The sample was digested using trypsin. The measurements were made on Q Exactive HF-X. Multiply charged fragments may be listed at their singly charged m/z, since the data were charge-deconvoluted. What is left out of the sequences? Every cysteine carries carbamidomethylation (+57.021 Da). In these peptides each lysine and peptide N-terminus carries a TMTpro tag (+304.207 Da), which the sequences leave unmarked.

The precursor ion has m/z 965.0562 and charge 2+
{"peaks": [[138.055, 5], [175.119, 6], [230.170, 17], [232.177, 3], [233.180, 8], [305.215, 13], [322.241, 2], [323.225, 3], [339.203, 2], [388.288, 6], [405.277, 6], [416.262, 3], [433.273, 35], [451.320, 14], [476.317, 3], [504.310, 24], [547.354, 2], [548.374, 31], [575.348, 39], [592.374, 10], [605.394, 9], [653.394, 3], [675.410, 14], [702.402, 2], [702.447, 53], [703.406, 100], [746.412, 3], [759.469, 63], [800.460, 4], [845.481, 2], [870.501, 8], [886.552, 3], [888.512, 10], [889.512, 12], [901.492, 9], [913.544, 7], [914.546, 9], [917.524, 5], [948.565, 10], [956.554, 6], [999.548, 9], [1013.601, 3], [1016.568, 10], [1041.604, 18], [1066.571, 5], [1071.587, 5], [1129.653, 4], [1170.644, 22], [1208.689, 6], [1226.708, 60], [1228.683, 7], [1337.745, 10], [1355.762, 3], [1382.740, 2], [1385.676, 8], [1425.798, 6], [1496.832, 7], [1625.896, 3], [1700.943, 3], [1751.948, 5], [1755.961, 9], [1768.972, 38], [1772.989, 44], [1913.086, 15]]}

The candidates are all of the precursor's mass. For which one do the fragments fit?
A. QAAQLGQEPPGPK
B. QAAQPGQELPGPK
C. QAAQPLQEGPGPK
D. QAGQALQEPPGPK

The answer is QAAQPLQEGPGPK, option C.

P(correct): 99%
Annotation:
- 451.320: y(1)
- 548.374: y(2)
- 605.394: y(3)
- 702.447: y(4)
- 759.469: y(5)
- 888.512: y(6)
- 1016.568: y(7)
- 1129.653: y(8)
- 1226.708: y(9)
- 1425.798: y(11)
- 1496.832: y(12)
- 433.273: b(1)
- 504.310: b(2)
- 575.348: b(3)
- 703.406: b(4)
- 800.460: b(5)
- 913.544: b(6)
- 1041.604: b(7)
- 1170.644: b(8)
- 870.501: y(6)-H2O
- 999.548: y(7)-NH3
- 1208.689: y(9)-H2O
- 1337.745: y(10)-NH3
- 405.277: a(1)
- 476.317: a(2)
- 547.354: a(3)
- 675.410: a(4)
- 1013.601: a(7)
- 339.203: int QPL
- 305.215: whole tag